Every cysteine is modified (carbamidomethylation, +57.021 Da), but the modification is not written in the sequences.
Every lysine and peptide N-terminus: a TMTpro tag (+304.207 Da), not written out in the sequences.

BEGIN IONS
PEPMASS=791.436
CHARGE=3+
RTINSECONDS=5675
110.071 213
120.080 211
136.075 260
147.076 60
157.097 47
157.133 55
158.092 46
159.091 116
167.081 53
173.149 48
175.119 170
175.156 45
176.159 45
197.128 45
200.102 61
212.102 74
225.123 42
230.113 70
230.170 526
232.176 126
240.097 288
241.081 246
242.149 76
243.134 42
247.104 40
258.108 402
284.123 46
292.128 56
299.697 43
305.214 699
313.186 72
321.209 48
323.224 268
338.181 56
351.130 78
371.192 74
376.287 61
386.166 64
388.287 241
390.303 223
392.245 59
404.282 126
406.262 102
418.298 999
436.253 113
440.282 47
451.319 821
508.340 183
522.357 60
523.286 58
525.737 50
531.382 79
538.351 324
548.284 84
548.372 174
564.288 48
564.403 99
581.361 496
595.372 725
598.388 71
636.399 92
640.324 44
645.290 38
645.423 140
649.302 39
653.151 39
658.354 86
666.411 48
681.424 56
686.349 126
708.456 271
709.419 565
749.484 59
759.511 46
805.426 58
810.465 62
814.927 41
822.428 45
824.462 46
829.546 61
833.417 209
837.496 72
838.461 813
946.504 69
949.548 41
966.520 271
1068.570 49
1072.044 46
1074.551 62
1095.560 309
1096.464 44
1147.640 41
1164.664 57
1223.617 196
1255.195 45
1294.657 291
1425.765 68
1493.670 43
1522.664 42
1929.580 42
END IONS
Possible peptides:
1) IYQEQEQALQELGSK, high, 99%
Chemical formula: C92[13C]14H172N22[15N]4O34
Theoretical neutral mass: 2371.2880 Da
Matched intensity: 58%
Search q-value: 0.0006
Precursor neutral mass: 2371.286 Da
Matched peaks: 136.075 immonium Y; 200.102 int(QA); 225.123 int(EL-H2O); 230.113 int(QE-CO); 240.097 int(QE-H2O); 242.149 int(LQ); 243.134 int(EL); 258.108 int(QE); 292.128 int(YQ); 305.214 intact tag; 313.186 int(QAL); 371.192 int(LQE); 386.166 int(QEQ); 390.303 a1; 418.298 b1; 451.319 y1; 538.351 y2; 581.361 b2; 595.372 y3; 681.424 a3; 708.456 y4; 709.419 b3; 810.465 a4; 837.496 y5; 838.461 b4; 966.520 b5; 1095.560 b6; 1223.617 b7; 1294.657 b8

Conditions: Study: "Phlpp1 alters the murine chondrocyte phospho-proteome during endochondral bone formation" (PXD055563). Species of origin: Mus musculus. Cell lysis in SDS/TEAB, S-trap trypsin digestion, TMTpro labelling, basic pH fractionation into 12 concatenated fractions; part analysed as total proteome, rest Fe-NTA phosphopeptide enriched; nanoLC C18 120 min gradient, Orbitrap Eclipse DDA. Conditions of this sample: material: chondrocytes; extract: total protein (unenriched); fraction: 12. Protease for the digest: trypsin.